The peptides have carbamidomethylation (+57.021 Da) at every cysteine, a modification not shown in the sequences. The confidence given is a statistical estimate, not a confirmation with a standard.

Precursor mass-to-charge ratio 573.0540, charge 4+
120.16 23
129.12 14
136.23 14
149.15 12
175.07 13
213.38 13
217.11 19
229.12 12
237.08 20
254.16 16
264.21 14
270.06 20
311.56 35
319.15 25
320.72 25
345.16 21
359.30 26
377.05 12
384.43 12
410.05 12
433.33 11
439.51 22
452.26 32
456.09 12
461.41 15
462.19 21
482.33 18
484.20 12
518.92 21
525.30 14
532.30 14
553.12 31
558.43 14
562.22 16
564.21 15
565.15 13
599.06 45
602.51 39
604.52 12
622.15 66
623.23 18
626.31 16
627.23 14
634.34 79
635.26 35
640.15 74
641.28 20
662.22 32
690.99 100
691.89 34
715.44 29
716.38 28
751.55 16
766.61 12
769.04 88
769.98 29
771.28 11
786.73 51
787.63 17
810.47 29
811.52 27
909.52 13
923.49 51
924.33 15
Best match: HVAMNSLGVLACIHALGADLAR (confident)
Monoisotopic mass: 2288.1882 Da
Error: -0.6 ppm
Intensity explained: 48%
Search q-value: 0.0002
Neutral mass: 2288.187 Da
Fragment annotation: 690.99 [y13 2+], 769.04 [y15 2+], 634.34 [y12 2+], 640.15 [b6], 786.73 [y8], 923.49 [y9], 599.06 [y11 2+], 602.51 [y6], 553.12 [b5], 715.44 [y7], 810.47 [b8], 359.30 [y3], 320.72 [b6 2+], 518.92 [y10 2+], 237.08 [b2], 641.28 [b6 isotope], 787.63 [y8 isotope], 924.33 [y9 isotope], 175.07 [y1], 909.52 [b9]

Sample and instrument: Biological source: Methylorubrum extorquens PA1. Conditions of this sample: strain: PA1; material: bacterial cells. Protein digestion was performed with trypsin. Run on Orbitrap Fusion, fragmented with HCD. Fragment masses are of low resolution, good to about 0.5 m/z.